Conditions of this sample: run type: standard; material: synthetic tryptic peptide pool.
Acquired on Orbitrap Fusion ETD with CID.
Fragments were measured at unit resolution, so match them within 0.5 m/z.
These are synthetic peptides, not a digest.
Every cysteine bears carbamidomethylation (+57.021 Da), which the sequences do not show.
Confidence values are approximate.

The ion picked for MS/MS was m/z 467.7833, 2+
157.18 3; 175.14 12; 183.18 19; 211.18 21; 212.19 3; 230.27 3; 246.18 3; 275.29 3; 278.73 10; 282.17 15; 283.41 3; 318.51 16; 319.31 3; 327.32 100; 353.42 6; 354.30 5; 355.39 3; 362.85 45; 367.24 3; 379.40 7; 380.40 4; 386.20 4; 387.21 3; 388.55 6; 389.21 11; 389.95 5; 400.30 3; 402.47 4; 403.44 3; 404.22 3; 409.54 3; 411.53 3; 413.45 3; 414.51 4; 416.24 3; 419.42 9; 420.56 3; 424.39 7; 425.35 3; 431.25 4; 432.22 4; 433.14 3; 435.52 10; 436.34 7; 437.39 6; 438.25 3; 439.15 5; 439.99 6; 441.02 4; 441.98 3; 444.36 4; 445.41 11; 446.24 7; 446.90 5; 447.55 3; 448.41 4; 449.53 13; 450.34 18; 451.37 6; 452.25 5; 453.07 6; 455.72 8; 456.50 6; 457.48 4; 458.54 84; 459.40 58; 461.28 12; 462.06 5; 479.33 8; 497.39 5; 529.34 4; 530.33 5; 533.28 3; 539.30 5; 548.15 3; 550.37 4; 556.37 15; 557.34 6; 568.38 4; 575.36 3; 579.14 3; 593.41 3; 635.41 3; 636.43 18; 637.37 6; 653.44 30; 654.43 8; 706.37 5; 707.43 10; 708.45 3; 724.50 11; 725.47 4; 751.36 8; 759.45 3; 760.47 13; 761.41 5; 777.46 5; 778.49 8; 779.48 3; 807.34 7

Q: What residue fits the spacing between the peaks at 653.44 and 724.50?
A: For a gap of 71.06, the match is alanine (A), with residue mass 71.04.

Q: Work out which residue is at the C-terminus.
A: R, arginine.

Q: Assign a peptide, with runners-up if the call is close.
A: PLAPPGARR
Chance of being right: 0.99

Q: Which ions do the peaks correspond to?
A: 157.18 -> y1-H2O+ | 175.14 -> y1+ | 183.18 -> a2+ | 211.18 -> b2+ | 278.73 -> y5++ | 282.17 -> b3+ | 327.32 -> y6++ | 362.85 -> y7++ | 419.42 -> y8++ | 458.54 -> p-H2O++ | 533.28 -> b6+ | 539.30 -> y5-NH3+ | 556.37 -> y5+ | 557.34 -> y5+ isotope | 636.43 -> y6-NH3+ | 637.37 -> y6-NH3+ isotope | 653.44 -> y6+ | 654.43 -> y6+ isotope | 707.43 -> y7-NH3+ | 708.45 -> y7-NH3+ isotope | 724.50 -> y7+ | 725.47 -> y7+ isotope | 760.47 -> b8+ | 761.41 -> b8+ isotope

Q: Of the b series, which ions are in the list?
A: b2, b3, b6 and b8.

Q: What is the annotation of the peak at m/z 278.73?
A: The ion y5++ gives the peak at m/z 278.73; it corresponds to the last 5 residues (PGARR), charge 2+.

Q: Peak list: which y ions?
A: y1, y5, y6, y7 and y8.